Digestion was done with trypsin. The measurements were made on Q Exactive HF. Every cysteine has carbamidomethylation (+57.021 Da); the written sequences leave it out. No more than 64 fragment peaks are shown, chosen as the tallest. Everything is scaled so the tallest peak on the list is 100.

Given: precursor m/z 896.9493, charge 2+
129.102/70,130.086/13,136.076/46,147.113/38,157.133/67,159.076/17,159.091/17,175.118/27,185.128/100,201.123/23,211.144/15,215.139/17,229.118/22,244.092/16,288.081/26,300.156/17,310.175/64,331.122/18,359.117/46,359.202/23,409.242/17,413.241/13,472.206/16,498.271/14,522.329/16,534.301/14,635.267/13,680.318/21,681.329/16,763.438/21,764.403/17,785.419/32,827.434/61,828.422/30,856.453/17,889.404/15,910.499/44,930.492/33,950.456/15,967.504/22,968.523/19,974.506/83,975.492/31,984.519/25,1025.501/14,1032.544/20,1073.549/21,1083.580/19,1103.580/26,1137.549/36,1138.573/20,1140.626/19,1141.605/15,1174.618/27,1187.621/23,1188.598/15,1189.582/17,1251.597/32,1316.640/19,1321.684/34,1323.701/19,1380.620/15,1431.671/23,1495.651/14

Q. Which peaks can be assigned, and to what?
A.
- b2, 185.128
- y8, 974.506
- y1-H2O, 129.102
- a2, 157.133
- y2, 310.175
- y7, 827.434
- internal DEN, 359.117
- Imm-Y, 136.076
- y8-CH4SO, 910.499
- y1, 147.113
- y9, 1137.549
- y10, 1251.597
- y12-CH4SO, 1431.671
- y11-CH4SO, 1316.640
- y3, 409.242
- y4, 522.329
- y12, 1495.651
- y1-NH3, 130.086
- b4, 413.241

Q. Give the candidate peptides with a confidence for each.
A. ALLDENYFGTM(+15.99)LVYK (confident, 99%)